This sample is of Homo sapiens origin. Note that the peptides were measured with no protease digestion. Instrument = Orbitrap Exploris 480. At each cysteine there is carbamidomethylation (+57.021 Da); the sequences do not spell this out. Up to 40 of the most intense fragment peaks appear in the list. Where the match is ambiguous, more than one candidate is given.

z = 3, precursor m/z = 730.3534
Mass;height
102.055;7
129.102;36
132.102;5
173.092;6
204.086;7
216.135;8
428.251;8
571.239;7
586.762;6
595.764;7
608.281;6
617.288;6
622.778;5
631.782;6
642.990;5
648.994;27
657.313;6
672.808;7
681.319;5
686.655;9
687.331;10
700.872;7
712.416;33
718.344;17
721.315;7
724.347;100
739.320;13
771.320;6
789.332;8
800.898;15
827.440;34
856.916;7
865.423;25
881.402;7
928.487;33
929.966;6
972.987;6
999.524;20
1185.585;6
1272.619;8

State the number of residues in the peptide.
Its length is 21 residues.

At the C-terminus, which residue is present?
L/I (leucine or isoleucine).

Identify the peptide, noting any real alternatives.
{"EDSKEAEKSGEATDGARPQAL": 0.99}

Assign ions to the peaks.
102.055 (a1), 132.102 (y1), 173.092 (internal AT), 216.135 (internal SK), 428.251 (y4), 571.239 (b5-H2O), 586.762 (b11-H2O 2+), 595.764 (b11 2+), 648.994 (y19 3+), 672.808 (b13-H2O 2+), 712.416 (y7), 724.347 (precursor-H2O 3+), 739.320 (b14 2+), 771.320 (b7-H2O), 789.332 (b7), 800.898 (y16 2+), 827.440 (y8), 856.916 (y17-NH3 2+), 865.423 (y17 2+), 881.402 (b17 2+), 928.487 (y9), 972.987 (y19 2+), 999.524 (y10), 1185.585 (y12), 1272.619 (y13)